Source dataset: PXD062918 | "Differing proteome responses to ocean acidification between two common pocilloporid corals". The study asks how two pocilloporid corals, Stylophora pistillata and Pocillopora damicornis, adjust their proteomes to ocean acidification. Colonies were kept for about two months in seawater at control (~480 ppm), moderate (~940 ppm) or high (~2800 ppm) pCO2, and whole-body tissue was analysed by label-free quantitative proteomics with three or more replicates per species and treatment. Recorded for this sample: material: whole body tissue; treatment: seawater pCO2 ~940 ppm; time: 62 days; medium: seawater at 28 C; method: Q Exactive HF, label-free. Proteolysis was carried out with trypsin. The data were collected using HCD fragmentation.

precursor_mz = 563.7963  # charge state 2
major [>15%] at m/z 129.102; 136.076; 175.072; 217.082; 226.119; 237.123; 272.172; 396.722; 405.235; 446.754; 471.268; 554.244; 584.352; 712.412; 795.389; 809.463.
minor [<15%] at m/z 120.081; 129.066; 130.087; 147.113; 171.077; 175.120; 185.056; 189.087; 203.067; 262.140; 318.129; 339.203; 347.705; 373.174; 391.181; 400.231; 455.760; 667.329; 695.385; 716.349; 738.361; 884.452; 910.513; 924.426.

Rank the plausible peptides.
TDTPQIAQPR
Chance of being right: 99%

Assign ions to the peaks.
175.120 [y1], 272.172 [y2], 400.231 [y3], 471.268 [y4], 584.352 [y5], 712.412 [y6], 809.463 [y7], 405.235 [y7^2], 910.513 [y8], 455.760 [y8^2], 217.082 [b2], 318.129 [b3], 695.385 [y6-17], 396.722 [y7-17^2], 446.754 [y8-18^2], 189.087 [a2], 226.119 [int PQ], 339.203 [int PQI]

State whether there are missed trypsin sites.
No site was missed.

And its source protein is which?
Microtubule-associated protein RP/EB family member 3 (MAPRE3, A0A2B4SHX4), residues 89 to 98.

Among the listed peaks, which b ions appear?
b2 and b3.

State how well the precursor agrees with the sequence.
The error is +0.2 ppm relative to the theoretical m/z of 563.7962.